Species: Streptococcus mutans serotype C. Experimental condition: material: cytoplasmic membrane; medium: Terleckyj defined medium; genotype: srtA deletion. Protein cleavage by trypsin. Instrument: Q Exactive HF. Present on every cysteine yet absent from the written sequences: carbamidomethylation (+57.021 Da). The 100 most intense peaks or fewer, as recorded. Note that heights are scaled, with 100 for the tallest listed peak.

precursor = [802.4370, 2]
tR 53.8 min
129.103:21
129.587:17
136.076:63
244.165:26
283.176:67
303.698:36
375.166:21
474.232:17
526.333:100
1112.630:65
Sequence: AGYTVTDLSGLPGKPK (prob. 0.60); else another sequence or form (prob. 0.40)
Observed mass: 1602.859 Da
What each peak is:
y1-H2O 129.103
imm. Y 136.076
y2 244.165
internal-PGK 283.176
b4-H2O 375.166
b5-H2O 474.232
y5 526.333
y11 1112.630